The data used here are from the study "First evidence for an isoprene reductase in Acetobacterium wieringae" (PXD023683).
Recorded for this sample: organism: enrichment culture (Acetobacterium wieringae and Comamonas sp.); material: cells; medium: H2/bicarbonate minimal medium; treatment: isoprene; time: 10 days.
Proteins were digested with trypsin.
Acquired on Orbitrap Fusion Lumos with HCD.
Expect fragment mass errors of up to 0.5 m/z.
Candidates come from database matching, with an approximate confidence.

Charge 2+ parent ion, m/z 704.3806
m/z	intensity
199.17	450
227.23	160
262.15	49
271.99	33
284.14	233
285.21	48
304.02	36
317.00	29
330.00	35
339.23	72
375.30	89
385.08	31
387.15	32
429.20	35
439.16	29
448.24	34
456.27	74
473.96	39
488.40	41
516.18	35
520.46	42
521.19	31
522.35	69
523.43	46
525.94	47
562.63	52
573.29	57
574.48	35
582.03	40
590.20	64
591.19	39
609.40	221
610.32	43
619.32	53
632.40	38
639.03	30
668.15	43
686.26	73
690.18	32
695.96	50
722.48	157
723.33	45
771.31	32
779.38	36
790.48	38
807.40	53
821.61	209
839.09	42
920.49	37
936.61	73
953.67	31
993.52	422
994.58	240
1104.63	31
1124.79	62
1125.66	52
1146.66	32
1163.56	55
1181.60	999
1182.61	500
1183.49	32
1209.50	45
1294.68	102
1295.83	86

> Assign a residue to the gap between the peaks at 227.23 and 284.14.
gap=56.91; residue=glycine (G); residue mass=57.02

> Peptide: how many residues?
Length: 13 residues.

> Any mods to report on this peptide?
No modification to report.

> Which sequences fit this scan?
1. ILGMGDVLSFIDK (very high)

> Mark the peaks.
262.15 -> y2+ | 375.30 -> y3+ | 522.35 -> y4+ | 609.40 -> y5+ | 722.48 -> y6+ | 821.61 -> y7+ | 936.61 -> y8+ | 993.52 -> y9+ | 1181.60 -> y11+ | 1294.68 -> y12+ | 227.23 -> b2+ | 284.14 -> b3+ | 1146.66 -> b11+ | 1163.56 -> y11-H2O+ | 199.17 -> a2+ | 610.32 -> y5+ isotope | 723.33 -> y6+ isotope | 994.58 -> y9+ isotope | 1182.61 -> y11+ isotope | 1295.83 -> y12+ isotope